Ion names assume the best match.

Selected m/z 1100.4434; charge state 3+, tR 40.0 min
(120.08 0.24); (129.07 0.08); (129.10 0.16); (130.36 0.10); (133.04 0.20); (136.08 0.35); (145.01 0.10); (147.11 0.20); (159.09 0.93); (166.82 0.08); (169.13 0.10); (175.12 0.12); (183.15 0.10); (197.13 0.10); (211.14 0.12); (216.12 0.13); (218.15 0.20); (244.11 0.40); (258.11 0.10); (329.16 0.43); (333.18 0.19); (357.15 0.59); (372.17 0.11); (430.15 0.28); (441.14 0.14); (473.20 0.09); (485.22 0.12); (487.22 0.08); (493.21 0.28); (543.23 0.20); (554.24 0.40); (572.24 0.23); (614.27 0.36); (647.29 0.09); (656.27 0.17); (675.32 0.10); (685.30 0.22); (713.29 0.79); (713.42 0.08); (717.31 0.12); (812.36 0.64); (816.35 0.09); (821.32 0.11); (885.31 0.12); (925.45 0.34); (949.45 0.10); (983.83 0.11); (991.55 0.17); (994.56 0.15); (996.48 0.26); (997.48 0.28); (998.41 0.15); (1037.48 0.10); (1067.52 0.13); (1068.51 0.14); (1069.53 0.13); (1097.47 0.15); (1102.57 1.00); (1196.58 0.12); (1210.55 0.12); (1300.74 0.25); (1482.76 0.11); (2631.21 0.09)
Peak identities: 129.10 y1-18, 133.04 C(cam) immonium, 136.08 Y immonium, 147.11 y1, 159.09 W immonium, 216.12 internal GW-28, 218.15 y2, 244.11 internal GW, 258.11 internal QE, 329.16 a3, 333.18 y3, 357.15 b3, 372.17 internal GWQ, 485.22 b4, 493.21 y4, 554.24 b5-18, 572.24 b5, 656.27 y5, 713.29 y6, 717.31 b6-18, 812.36 y7, 816.35 b7-18, 925.45 y8, 996.48 y9, 997.48 y9+i, 1067.52 y10, 1068.51 y10+i, 1196.58 y11
Best match: (+42.01)-AGWQSYVDNLM(+15.99)C(+57.02)DGC(+57.02)C(+57.02)QEAAIVGYC(+57.02)DAK (99%)
Modifications: acetylation on the N-terminus, oxidation on M11, carbamidomethylation on C12, carbamidomethylation on C15, carbamidomethylation on C16 and carbamidomethylation on C25 | Elemental formula: C136H203N37O49S5 | Calculated monoisotopic mass: 3298.3134 Da | Explained intensity: 59% | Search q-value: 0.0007

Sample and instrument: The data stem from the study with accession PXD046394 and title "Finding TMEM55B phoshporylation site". Sample from Homo sapiens. GFP-Trap immunoprecipitation from U2OS lysates, SDS-PAGE, and excision of gel bands. Proteins were reduced with TCEP, alkylated with chloroacetamide and digested with chymotrypsin. Analysed by nanoLC on an Orbitrap Fusion Lumos; phosphosites scored with Mascot/ptmRS. Sample details: strain: U2OS; material: cells; genotype: TMEM55B wild type-GFP expression (adenovirus); treatment: sodium arsenite; dose: 300 µM; time: 2 h; extract: GFP pull-down, gel band, chymotrypsin digest. Run on Orbitrap Fusion Lumos, fragmented with HCD.